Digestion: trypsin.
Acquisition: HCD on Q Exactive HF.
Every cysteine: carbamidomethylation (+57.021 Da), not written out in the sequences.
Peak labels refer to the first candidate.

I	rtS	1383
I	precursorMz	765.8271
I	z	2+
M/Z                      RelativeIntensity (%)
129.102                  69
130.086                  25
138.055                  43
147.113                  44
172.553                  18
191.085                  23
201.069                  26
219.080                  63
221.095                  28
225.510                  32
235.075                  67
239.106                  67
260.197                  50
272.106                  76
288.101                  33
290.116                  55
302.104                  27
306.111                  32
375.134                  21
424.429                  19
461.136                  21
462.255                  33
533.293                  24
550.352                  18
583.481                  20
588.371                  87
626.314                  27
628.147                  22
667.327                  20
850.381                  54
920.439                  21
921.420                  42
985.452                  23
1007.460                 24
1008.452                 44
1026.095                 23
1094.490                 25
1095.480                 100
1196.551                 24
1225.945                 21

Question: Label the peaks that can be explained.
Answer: y1+ = 147.113, y2+ = 260.197, y4+ = 462.255, y5+ = 533.293, y9+ = 920.439, y10+ = 1007.460, y11+ = 1094.490, b2+ = 219.080, b3+ = 290.116, y1-H2O+ = 129.102, y1-NH3+ = 130.086, b2-H2O+ = 201.069, b3-H2O+ = 272.106, a2+ = 191.085, int(SAM[+15.9949]-H2O) = 288.101, int(SAM[+15.9949]) = 306.111

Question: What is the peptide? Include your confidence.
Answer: MSAM[+15.9949]SSASDNASDLK
P(correct): 0.95

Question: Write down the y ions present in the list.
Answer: y1, y2, y4, y5, y9, y10 and y11.

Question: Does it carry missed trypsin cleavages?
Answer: None.

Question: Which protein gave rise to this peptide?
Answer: ATP synthase gamma chain 1, chloroplastic (ATPC1, Q01908, Arabidopsis thaliana), residues 329 to 343 (other genes whose proteins hold it: 2).